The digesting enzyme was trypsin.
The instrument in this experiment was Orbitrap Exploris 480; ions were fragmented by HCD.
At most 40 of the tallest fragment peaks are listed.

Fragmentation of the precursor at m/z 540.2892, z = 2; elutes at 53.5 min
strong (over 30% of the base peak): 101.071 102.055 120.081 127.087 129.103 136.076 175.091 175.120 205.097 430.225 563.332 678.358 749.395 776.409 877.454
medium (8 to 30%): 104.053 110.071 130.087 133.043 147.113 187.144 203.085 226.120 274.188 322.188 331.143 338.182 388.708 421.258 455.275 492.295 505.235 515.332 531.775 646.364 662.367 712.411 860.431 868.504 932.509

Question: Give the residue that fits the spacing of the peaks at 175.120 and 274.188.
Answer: The interval measures 99.068 and matches valine (V), residue mass 99.068.

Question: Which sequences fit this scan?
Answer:
  FGVNM[Oxidation]QIVR: 99%

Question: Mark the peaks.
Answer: 120.081 = F immonium | 776.409 = y6 | 101.071 = Q immonium | 175.120 = y1 | 205.097 = b2 | 932.509 = y8 | 712.411 = y6-CH4SO | 662.367 = y5 | 515.332 = y4 | 274.188 = y2 | 531.775 = precursor-NH3^2 | 388.708 = y6^2 | 104.053 = M immonium | 868.504 = y8-CH4SO